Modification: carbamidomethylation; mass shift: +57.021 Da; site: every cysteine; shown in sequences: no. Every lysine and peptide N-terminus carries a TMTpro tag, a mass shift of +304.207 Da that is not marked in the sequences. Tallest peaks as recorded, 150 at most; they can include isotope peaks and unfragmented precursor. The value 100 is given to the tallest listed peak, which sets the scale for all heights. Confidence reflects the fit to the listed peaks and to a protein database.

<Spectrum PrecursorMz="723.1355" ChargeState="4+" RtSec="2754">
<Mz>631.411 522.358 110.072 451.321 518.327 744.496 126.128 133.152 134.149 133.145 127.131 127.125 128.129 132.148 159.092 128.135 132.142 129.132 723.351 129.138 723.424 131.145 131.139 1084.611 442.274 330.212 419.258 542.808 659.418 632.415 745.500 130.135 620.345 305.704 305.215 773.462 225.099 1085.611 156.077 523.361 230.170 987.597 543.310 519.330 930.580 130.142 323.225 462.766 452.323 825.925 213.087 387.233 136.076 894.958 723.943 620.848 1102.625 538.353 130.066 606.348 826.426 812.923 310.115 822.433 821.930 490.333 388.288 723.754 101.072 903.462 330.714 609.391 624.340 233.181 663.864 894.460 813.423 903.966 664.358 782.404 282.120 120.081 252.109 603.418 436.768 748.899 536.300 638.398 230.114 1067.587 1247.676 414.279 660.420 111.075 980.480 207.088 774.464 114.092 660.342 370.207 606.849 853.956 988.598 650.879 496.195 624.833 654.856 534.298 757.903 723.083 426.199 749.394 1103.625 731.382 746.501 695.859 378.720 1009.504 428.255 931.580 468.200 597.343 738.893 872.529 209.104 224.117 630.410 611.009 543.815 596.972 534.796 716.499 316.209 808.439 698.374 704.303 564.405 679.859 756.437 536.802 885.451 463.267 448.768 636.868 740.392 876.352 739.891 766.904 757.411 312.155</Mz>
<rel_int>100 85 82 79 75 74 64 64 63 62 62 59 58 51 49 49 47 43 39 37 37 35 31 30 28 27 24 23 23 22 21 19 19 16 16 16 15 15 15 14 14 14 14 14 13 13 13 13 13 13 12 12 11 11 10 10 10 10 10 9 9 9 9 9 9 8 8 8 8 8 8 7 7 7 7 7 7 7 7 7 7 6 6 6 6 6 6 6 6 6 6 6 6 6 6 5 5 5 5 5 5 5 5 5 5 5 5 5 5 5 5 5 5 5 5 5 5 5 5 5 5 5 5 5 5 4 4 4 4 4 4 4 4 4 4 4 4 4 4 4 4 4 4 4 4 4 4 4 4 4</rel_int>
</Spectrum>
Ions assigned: 631.411 = b(3)+, 522.358 = y(2)+, 110.072 = immonium H, 451.321 = y(1)+, 518.327 = b(2)+, 744.496 = b(4)+, 126.128 = tag reporter, 133.152 = tag reporter, 134.149 = tag reporter, 133.145 = tag reporter, 127.131 = tag reporter, 127.125 = tag reporter, 128.129 = tag reporter, 132.148 = tag reporter, 159.092 = immonium W, 128.135 = tag reporter, 132.142 = tag reporter, 129.132 = tag reporter, 129.138 = tag reporter, 131.145 = tag reporter, 131.139 = tag reporter, 1084.611 = y(7)+, 330.212 = y(3)++, 419.258 = b(1)+, 542.808 = y(7)++, 659.418 = y(3)+, 632.415 = b(3)+ 13C, 745.500 = b(4)+ 13C, 130.135 = tag reporter, 620.345 = b(8)++, 305.215 = intact tag, 773.462 = y(4)+, 225.099 = int(HS), 1085.611 = y(7)+ 13C, 523.361 = y(2)+ 13C, 987.597 = b(6)+, 543.310 = y(7)++ 13C, 519.330 = b(2)+ 13C, 930.580 = b(5)+, 130.142 = tag reporter, 452.323 = y(1)+ 13C, 825.925 = y(12)++, 213.087 = int(PD), 387.233 = y(4)++, 136.076 = immonium Y, 894.958 = b(13)-NH3++, 620.848 = b(8)++ 13C, 1102.625 = b(7)+, 826.426 = y(12)++ 13C, 812.923 = b(12)-H2O++, 310.115 = int(GN[+0.9840]H), 822.433 = b(12)++ 13C, 821.930 = b(12)++, 490.333 = a(2)+, 101.072 = immonium Q, 903.462 = b(13)++, 330.714 = y(3)++ 13C, 624.340 = y(8)++, 663.864 = b(9)++, 894.460 = y(13)++, 813.423 = b(12)-H2O++ 13C, 903.966 = b(13)++ 13C, 782.404 = y(11)++, 252.109 = int(NH), 603.418 = a(3)+, 436.768 = y(5)++, 748.899 = b(11)-H2O++, 230.114 = int(TQ), 1067.587 = y(7)-NH3+, 1247.676 = y(8)+, 660.420 = y(3)+ 13C, 111.075 = immonium H 13C, 980.480 = y(15)++, 207.088 = int(HS-H2O), 774.464 = y(4)+ 13C, 988.598 = b(6)+ 13C, 496.195 = int(WGN[+0.9840]H), 654.856 = b(9)-H2O++, 534.298 = y(7)-NH3++, 757.903 = b(11)++, 426.199 = int(PDVN), 1103.625 = b(7)+ 13C, 746.501 = b(4)+ 13C2, 378.720 = y(4)-NH3++, 1009.504 = b(15)++, 428.255 = y(5)-NH3++, 931.580 = b(5)+ 13C, 738.893 = y(10)++, 872.529 = y(5)+, 209.104 = int(HA), 224.117 = int(NH-CO), 543.815 = y(7)++ 13C2, 534.796 = y(7)-NH3++ 13C, 716.499 = a(4)+, 698.374 = b(10)-H2O++, 679.859 = y(9)-NH3++, 756.437 = y(4)-NH3+, 885.451 = y(13)-H2O++, 312.155 = int(PDV)
Peptide call: NVIIWGN[+0.9840]HSSTQYPDVNHAK
Reliability: very strong
Not ruled out: n/a
Formula: C117[13C]14H199N31[15N]4O38
Mass error: +2.2 ppm
Intensity explained: 83%
Cleavages seen: 18 of 19
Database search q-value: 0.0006
Protein match: Malate dehydrogenase, cytoplasmic (MDH1, P40925)
Protein positions: 180-199
Organism: Homo sapiens
Observed mass: 2888.513 Da
Order taken from the database: P14-D15

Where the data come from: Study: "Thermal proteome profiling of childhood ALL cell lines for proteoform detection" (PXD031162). Sample species: Homo sapiens. Conditions of this sample: material: cells; health: childhood B cell precursor acute lymphoblastic leukemia; extract: soluble protein after heat treatment; fraction: 55. Peptides were produced with trypsin as the protease. The mass spectrometer used was Q Exactive HF, with HCD as the fragmentation method.